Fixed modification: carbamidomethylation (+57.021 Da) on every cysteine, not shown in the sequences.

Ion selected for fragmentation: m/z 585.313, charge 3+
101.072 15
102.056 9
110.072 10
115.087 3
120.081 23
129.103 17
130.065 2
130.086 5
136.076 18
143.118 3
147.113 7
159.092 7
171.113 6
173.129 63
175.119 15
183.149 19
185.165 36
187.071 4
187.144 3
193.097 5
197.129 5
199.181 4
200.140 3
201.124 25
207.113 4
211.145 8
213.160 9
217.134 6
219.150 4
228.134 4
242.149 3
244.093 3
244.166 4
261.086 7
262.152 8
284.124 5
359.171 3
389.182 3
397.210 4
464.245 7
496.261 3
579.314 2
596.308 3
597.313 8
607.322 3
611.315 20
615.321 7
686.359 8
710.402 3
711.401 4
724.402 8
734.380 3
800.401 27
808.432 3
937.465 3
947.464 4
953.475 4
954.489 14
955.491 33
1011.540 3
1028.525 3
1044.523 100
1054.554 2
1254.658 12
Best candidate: TVLGEPLPFNATTTHR
Reliability: 0.99
Calculated monoisotopic mass: 1752.9159 Da
Cleavages seen: 8 of 15
Protein's organism: Trypanosoma brucei
Observed mass: 1752.917 Da
Ion assignments: immonium E (102.056) | immonium H (110.072) | immonium F (120.081) | int LG-CO (143.118) | int LG (171.113) | a2 (173.129) | y1 (175.119) | int PL-CO (183.149) | int VL-CO (185.165) | int GE (187.071) | b2 (201.124) | int PL (211.145) | int VL (213.160) | int GEP (284.124) | int PFN (359.171) | int LGEP (397.210) | y4-H2O (496.261) | y5 (615.321) | y6 (686.359) | b7 (710.402) | y7 (800.401) | y8 (947.464) | y9 (1044.523) | y11 (1254.658)

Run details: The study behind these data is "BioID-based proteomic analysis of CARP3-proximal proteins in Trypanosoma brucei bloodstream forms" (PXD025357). The sample under study is from Trypanosoma brucei. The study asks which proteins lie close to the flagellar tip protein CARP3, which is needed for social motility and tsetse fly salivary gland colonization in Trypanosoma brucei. Cleavage enzyme: trypsin. What were the spectra measured on? Q Exactive. Charge deconvolution was applied to those fragments whose charge was readable.